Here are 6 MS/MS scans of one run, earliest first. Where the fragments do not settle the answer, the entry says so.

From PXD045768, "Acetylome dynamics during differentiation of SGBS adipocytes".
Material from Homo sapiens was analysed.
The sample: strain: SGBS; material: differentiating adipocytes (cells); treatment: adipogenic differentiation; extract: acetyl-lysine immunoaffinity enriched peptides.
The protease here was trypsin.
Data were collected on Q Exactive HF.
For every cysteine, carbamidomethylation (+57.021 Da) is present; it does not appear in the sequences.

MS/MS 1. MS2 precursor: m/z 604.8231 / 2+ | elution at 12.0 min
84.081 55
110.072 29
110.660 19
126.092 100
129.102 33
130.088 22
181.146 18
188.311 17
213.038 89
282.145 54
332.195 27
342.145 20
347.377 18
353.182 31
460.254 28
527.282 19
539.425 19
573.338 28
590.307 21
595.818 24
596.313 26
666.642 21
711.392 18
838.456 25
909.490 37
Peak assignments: 84.08 is imm. K-NH3; 110.07 is imm. H; 126.09 is imm. K(ac)-NH3; 129.10 is y1-H2O; 130.09 is y1-NH3; 282.15 is b2-H2O; 332.20 is y4; 353.18 is b3-H2O; 460.25 is y5; 573.34 is y6; 595.82 is precursor-H2O++; 596.31 is precursor-NH3++; 838.46 is y9; 909.49 is y10
Proposed peptide: EK[Acetyl]AGAHLQGGAK [90%]

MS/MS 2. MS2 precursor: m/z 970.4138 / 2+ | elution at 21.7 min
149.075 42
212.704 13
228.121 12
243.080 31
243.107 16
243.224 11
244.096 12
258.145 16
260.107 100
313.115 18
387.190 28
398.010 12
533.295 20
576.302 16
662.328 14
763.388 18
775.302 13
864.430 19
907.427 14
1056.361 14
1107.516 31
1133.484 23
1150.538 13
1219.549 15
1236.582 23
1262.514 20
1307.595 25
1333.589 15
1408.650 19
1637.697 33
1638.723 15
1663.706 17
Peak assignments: nothing assigned
Proposed peptide: no confident match

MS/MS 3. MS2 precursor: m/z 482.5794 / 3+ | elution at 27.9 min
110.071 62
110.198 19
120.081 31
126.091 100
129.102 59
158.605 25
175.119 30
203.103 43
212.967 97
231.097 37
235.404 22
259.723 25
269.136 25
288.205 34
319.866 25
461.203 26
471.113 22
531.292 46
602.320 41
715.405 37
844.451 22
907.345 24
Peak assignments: 175.12 is y1; 203.10 is a2; 231.10 is b2; 288.21 is y2; 531.29 is y4; 602.32 is y5; 715.41 is y6; 844.45 is y7
Proposed peptide: TEENKELANELR [99%]

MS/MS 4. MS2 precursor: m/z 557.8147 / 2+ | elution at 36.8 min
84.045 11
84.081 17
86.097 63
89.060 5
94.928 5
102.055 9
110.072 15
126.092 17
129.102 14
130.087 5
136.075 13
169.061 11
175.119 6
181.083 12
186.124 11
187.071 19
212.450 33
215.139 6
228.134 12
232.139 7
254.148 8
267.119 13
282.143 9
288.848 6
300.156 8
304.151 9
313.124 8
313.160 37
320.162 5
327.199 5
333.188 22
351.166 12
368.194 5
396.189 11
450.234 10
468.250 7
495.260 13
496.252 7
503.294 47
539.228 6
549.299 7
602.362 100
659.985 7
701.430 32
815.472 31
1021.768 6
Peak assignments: 84.05 is imm. E-H2O; 86.10 is imm. L/I; 102.06 is a1; 126.09 is imm. K(ac)-NH3; 169.06 is b2-H2O; 175.12 is y1; 187.07 is b2; 228.13 is internal LN; 232.14 is y2; 282.14 is b3-H2O; 300.16 is b3; 333.19 is y3; 396.19 is b4-H2O; 495.26 is b5-H2O; 503.29 is y4; 549.30 is precursor-NH3++; 602.36 is y5; 701.43 is y6; 815.47 is y7
Proposed peptide: EGLNVVK[Acetyl]TGR [99%]

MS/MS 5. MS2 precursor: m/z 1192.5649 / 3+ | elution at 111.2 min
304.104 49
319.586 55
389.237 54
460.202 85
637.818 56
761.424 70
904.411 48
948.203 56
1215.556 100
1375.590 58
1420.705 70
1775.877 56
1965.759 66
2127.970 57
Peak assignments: 389.24 is y3; 460.20 is b4; 904.41 is y7; 1215.56 is y10; 1375.59 is y11
Proposed peptide: TDKDYLGQWLLIYFGFTHCPDVCPEELEK via the M+2 peak [60%]; or something unlisted [40%]

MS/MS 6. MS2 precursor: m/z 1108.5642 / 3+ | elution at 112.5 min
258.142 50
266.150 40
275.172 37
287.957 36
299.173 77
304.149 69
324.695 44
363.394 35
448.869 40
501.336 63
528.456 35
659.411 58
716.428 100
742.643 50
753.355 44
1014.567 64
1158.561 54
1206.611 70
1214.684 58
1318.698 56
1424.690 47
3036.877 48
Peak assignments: 258.14 is y2-NH3; 275.17 is y2; 299.17 is internal QVA; 501.34 is y4; 659.41 is y6; 716.43 is y7; 753.36 is b6-H2O; 1158.56 is b19-H2O++; 1318.70 is y12
Proposed peptide: K[Acetyl]PDQPYEWLSYKQVAELSECIGSALIQK via the M+1 peak [45%]; or KPDQPYEWLSYK[Acetyl]QVAELSECIGSALIQK via the M+1 peak [15%]; or something unlisted [40%]
These differ only in where the modification sits.